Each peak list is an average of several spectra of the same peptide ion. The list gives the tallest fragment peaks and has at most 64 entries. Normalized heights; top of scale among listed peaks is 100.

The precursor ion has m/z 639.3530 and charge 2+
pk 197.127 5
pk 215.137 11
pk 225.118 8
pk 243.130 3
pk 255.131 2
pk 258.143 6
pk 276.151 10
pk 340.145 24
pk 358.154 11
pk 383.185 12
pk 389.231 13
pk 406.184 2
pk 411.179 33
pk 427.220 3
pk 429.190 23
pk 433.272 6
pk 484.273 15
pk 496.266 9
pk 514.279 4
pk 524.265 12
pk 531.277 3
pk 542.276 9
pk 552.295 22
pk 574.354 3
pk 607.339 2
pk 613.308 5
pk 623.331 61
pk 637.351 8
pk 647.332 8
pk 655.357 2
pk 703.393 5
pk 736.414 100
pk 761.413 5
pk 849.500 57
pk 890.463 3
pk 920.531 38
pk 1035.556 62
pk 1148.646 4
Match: ELDALLAYIEK (confidence 0.99)
PTMs: none; Intensity explained: 85%; Residues whose order the peaks leave open: E10-K11
Marked peaks: 736.414 y6, 1035.556 y9, 623.331 y5, 849.500 y7, 920.531 y8, 411.179 b4-H2O, 340.145 b3-H2O, 429.190 b4, 552.295 y4, 389.231 y3, 524.265 b5-H2O, 215.137 a2, 358.154 b3, 276.151 y2, 542.276 b5, 225.118 b2-H2O, 637.351 b6-H2O, 258.143 y2-H2O, 514.279 a5, 1148.646 y10, 243.130 b2, 655.357 b6

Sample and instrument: The sample was prepared from Zea mays. The fragmentation method was CID.